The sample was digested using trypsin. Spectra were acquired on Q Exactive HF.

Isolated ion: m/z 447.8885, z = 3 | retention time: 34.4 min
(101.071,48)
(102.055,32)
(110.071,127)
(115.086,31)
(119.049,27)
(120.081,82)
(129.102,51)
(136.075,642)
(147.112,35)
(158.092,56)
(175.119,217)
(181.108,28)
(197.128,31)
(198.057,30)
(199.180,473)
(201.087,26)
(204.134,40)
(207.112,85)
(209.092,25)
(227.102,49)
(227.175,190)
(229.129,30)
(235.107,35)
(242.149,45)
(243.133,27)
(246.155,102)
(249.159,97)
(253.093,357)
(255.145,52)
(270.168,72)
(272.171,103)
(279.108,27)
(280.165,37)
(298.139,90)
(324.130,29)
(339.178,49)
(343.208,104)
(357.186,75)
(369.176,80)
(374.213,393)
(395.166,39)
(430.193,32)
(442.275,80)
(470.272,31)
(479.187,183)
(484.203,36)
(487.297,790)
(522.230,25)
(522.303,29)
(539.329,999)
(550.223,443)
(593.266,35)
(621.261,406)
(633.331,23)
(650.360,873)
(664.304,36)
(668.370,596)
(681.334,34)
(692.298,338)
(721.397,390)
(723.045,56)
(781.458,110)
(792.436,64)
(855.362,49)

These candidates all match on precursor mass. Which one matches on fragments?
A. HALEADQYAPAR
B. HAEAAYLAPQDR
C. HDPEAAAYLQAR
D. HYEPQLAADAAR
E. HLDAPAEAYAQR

C, sequence HDPEAAAYLQAR.

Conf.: very strong
Identified fragments:
| m/z | ion |
|---|---|
| 101.071 | immonium Q |
| 102.055 | immonium E |
| 110.071 | immonium H |
| 136.075 | immonium Y |
| 158.092 | y1-NH3 |
| 175.119 | y1 |
| 201.087 | EA internal |
| 207.112 | AY-CO internal |
| 209.092 | PE-H2O internal |
| 227.102 | PE internal |
| 229.129 | y2-NH3 |
| 235.107 | AY internal |
| 242.149 | LQ internal |
| 246.155 | y2 |
| 253.093 | b2 |
| 298.139 | PEA internal |
| 357.186 | y3-NH3 |
| 369.176 | PEAA internal |
| 374.213 | y3 |
| 470.272 | y4-NH3 |
| 479.187 | b4 |
| 487.297 | y4 |
| 522.230 | a5 |
| 550.223 | b5 |
| 593.266 | a6 |
| 621.261 | b6 |
| 633.331 | y5-NH3 |
| 650.360 | y5 |
| 664.304 | a7 |
| 692.298 | b7 |
| 721.397 | y6 |
| 792.436 | y7 |
| 855.362 | b8 |
Likely interfering peptide: IIEPVAPR/2 at m/z 447.77, with b2 227.175, y2 272.171, y3 343.208, y4 442.275, y5 539.329, y6 668.370, y7 781.458